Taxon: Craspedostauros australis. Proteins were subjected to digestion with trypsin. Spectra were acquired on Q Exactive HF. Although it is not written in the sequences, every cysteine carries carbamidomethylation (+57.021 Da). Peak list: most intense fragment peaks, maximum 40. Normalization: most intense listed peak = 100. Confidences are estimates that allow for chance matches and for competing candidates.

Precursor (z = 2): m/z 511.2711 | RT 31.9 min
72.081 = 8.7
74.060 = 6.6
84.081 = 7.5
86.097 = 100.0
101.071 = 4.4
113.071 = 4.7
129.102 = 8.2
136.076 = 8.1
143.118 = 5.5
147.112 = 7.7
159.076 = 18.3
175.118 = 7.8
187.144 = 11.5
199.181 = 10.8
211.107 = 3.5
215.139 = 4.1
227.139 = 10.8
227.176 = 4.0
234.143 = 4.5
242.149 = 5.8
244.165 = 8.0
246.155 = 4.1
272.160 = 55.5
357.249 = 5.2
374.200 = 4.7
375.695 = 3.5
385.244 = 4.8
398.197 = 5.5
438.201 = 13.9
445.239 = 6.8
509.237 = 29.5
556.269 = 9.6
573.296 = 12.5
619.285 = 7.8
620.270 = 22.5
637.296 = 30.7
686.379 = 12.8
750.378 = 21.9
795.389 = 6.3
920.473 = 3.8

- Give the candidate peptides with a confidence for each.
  {"TGLIQAGM[Oxidation]SK": 0.99}

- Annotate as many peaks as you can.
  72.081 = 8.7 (unassigned)
74.060 = 6.6 (a(1)+)
84.081 = 7.5 (immonium K-NH3)
86.097 = 100.0 (immonium L/I)
101.071 = 4.4 (immonium Q)
113.071 = 4.7 (unassigned)
129.102 = 8.2 (y(1)-H2O+)
136.076 = 8.1 (unassigned)
143.118 = 5.5 (unassigned)
147.112 = 7.7 (y(1)+)
159.076 = 18.3 (b(2)+)
175.118 = 7.8 (unassigned)
187.144 = 11.5 (unassigned)
199.181 = 10.8 (internal LI-CO)
211.107 = 3.5 (unassigned)
215.139 = 4.1 (unassigned)
227.139 = 10.8 (unassigned)
227.176 = 4.0 (internal LI)
234.143 = 4.5 (y(2)+)
242.149 = 5.8 (internal IQ)
244.165 = 8.0 (a(3)+)
246.155 = 4.1 (unassigned)
272.160 = 55.5 (b(3)+)
357.249 = 5.2 (a(4)+)
374.200 = 4.7 (y(4)-CH4SO+)
375.695 = 3.5 (y(7)++)
385.244 = 4.8 (b(4)+)
398.197 = 5.5 (unassigned)
438.201 = 13.9 (y(4)+)
445.239 = 6.8 (y(5)-CH4SO+)
509.237 = 29.5 (y(5)+)
556.269 = 9.6 (unassigned)
573.296 = 12.5 (y(6)-CH4SO+)
619.285 = 7.8 (y(6)-H2O+)
620.270 = 22.5 (y(6)-NH3+)
637.296 = 30.7 (y(6)+)
686.379 = 12.8 (y(7)-CH4SO+)
750.378 = 21.9 (y(7)+)
795.389 = 6.3 (unassigned)
920.473 = 3.8 (unassigned)

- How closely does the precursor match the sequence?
  Calculation gives m/z 511.2710, hence an error of +0.3 ppm.